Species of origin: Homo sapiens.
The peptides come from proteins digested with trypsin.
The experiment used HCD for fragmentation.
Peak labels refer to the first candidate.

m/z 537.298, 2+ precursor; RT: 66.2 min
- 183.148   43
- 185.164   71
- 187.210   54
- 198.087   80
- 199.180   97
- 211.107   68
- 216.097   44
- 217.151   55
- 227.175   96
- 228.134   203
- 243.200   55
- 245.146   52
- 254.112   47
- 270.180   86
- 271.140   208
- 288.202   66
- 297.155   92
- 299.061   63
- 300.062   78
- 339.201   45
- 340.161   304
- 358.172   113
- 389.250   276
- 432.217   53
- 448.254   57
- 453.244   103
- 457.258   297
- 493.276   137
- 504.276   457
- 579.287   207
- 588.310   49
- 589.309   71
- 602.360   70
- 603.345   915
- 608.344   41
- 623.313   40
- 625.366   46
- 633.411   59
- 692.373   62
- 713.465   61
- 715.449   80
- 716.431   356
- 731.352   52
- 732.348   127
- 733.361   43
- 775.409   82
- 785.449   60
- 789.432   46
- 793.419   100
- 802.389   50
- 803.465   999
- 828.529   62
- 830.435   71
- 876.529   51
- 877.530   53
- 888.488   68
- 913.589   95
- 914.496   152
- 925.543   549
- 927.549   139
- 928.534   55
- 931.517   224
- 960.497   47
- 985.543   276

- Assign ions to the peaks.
  288.20: y2, 389.25: y3, 504.28: y4, 603.35: y5, 716.43: y6, 803.47: y7, 931.52: y8, 271.14: b2, 358.17: b3, 785.45: y7-H2O, 914.50: y8-NH3, 457.26: y8-H2O²⁺, 254.11: b2-NH3, 340.16: b3-H2O, 453.24: b4-H2O, 198.09: internal QS-H2O, 216.10: internal QS

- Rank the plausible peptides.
  [Carbamyl]-VQSLVDTIR
ID confidence: 0.99